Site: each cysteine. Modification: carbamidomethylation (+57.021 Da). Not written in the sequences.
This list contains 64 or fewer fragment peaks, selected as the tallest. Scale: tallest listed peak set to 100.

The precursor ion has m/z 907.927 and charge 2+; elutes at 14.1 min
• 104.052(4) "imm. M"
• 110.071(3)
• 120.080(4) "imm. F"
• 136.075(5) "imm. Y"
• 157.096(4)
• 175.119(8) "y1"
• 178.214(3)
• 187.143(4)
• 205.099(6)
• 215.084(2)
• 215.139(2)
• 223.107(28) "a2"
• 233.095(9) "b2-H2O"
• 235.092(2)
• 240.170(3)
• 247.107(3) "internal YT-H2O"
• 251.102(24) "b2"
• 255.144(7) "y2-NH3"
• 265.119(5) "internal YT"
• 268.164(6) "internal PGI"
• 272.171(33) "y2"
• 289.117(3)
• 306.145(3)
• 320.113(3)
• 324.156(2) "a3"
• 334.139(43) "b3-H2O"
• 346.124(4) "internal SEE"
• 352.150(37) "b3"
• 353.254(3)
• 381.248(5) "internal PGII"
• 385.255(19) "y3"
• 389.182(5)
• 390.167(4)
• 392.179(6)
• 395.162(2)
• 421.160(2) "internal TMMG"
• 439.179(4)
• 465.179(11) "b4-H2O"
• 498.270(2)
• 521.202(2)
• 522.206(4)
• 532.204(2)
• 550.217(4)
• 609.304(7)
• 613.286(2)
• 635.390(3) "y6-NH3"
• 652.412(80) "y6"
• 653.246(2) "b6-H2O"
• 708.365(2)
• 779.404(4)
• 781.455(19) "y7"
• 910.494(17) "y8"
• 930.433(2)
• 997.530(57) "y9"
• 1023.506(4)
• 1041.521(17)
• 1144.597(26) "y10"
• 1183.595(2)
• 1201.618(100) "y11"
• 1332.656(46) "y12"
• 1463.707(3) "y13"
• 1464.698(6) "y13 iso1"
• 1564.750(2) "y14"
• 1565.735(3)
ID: SYTMMGFSEEPGIIPR, probability 99%
Mods: none
Formula: C80H123N19O25S2
Theoretical neutral mass: 1813.8379 Da
Explained intensity: 84%
Cleavages seen: 12 of 15
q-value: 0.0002
Neutral mass: 1813.839 Da

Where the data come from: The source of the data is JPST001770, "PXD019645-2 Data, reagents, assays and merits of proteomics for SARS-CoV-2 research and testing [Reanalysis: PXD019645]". Protease for the digest: trypsin. Tandem mass spectra were obtained on Orbitrap Fusion Lumos.